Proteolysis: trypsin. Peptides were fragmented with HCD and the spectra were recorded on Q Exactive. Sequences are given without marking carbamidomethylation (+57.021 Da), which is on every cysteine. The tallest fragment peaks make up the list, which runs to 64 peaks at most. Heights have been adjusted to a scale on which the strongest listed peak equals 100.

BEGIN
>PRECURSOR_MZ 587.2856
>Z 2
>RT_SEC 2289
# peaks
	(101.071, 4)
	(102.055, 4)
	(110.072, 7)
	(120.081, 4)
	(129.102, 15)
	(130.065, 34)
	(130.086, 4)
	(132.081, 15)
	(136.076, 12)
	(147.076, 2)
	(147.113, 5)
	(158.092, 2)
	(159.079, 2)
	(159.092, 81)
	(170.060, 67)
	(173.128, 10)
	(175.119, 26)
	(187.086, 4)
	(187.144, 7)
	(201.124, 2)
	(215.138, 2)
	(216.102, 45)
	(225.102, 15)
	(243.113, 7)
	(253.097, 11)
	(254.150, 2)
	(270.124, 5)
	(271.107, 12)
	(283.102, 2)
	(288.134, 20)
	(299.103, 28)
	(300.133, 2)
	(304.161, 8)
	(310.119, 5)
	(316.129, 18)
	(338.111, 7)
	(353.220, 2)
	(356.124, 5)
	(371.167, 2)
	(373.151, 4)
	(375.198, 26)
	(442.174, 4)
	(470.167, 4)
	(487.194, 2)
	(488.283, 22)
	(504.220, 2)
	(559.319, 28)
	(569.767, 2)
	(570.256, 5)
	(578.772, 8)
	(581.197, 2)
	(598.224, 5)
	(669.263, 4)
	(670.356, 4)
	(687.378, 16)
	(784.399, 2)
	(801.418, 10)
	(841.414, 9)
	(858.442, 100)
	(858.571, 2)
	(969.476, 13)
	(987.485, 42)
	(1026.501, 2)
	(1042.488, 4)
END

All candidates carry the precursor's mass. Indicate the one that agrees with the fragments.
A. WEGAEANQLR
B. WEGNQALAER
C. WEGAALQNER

B: WEGNQALAER. Matching b and y ions: 6 for A, 12 for B and 7 for C.

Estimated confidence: 99%
Matched peaks:
101.07 → immonium Q
102.06 → immonium E
158.09 → y1-NH3
159.09 → immonium W
175.12 → y1
288.13 → a2
304.16 → y2
316.13 → b2
371.17 → GNQA internal
373.15 → b3
375.20 → y3
470.17 → b4-NH3
487.19 → b4
488.28 → y4
559.32 → y5
578.77 → parent-NH3++
598.22 → b5-NH3
669.26 → b6-NH3
670.36 → y6-NH3
687.38 → y6
784.40 → y7-NH3
801.42 → y7
841.41 → y8-NH3
858.44 → y8
969.48 → y9-H2O
987.49 → y9